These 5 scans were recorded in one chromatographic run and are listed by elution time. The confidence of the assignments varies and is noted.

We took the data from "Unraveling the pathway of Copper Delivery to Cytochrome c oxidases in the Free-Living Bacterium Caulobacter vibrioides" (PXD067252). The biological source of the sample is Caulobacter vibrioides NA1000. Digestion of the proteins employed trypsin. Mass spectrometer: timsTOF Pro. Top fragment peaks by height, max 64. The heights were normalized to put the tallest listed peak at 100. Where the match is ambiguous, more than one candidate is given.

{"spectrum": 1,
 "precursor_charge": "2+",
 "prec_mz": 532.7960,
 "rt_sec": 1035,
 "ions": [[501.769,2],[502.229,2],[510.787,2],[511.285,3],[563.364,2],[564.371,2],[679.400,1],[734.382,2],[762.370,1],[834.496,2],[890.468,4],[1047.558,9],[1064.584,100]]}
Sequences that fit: {"TERDFLKR": "90%"}
Explained peaks: b4 (502.229) | y4 (563.364) | a6 (734.382) | b6 (762.370) | y6 (834.496) | b7 (890.468) | parent (1064.584)

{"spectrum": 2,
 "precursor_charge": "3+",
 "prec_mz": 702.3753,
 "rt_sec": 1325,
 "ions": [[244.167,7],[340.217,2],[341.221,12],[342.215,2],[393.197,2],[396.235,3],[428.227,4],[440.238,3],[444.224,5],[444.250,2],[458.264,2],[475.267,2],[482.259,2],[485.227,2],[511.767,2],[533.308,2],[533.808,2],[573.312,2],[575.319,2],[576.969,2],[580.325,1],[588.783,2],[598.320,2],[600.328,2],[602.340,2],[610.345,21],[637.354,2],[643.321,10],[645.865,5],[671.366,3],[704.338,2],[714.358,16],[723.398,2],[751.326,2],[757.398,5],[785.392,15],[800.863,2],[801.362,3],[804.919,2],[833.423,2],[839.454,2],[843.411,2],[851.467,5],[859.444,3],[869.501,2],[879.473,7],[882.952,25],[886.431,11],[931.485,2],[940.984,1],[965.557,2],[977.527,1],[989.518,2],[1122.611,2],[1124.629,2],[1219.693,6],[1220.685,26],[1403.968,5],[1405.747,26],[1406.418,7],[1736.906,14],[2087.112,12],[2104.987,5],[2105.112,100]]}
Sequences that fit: {"RVGDGSAAATPGTLDRPAAPPK": "90%"}
Explained peaks: y2 (244.167) | y3 (341.221) | b9²⁺ (393.197) | int(RPAA) (396.235) | b4 (428.227) | y10²⁺ (533.308) | y12²⁺ (610.345) | b7 (643.321) | b8 (714.358) | y15-NH3²⁺ (723.398) | a9 (757.398) | b9 (785.392) | y18²⁺ (839.454) | y8 (851.467) | b19²⁺ (882.952) | b10 (886.431) | b20²⁺ (931.485) | y12 (1219.693) | parent (2105.112)

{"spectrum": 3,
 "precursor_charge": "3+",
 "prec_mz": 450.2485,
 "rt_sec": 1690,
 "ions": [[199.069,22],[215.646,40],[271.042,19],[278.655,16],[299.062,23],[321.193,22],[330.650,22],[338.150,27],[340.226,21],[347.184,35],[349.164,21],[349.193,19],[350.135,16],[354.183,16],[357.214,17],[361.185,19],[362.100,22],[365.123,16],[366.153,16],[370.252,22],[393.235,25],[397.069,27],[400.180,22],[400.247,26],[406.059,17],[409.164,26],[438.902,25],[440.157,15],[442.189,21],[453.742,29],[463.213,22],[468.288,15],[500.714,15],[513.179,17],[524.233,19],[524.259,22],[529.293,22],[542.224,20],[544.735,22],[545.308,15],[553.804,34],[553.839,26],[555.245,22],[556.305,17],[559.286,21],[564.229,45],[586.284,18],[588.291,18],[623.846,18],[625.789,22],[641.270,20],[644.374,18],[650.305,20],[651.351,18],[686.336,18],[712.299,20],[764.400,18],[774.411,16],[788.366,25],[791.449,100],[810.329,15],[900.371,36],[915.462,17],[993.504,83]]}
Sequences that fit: {"NKLSDFVDVRR": "99%"}
Explained peaks: y3²⁺ (215.646) | int(SDF) (350.135) | y7²⁺ (453.742) | int(LSDF) (463.213) | y4 (545.308) | y9²⁺ (553.804) | y5 (644.374) | y6-NH3 (774.411) | y6 (791.449) | y8 (993.504)

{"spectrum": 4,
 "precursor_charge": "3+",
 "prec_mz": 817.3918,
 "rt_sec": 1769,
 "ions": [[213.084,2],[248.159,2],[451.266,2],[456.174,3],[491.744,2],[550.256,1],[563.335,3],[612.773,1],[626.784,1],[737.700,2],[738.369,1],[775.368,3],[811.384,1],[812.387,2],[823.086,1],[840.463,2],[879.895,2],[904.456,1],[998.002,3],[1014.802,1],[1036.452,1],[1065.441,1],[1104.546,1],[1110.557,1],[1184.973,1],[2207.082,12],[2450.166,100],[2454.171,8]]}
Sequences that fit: {"AGDPDPDKKAETDDGVFETTLTK": "90%"}
Explained peaks: y2 (248.159) | b5 (456.174) | y5 (563.335) | parent-H2O³⁺ (811.384) | b17²⁺ (879.895) | y18²⁺ (998.002) | b20-H2O²⁺ (1036.452) | y10 (1110.557) | y20 (2207.082) | parent (2450.166)

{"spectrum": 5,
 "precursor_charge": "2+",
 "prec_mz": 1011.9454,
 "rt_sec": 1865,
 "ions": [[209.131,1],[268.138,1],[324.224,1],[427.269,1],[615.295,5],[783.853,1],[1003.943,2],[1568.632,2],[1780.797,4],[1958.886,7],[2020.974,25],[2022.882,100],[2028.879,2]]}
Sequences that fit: {"PLLMC(+57.02)PNC(+57.02)DASM(+15.99)QSVQR": "60%"}
Explained peaks: b3 (324.224) | b5 (615.295) | y13 (1568.632) | parent (2022.882)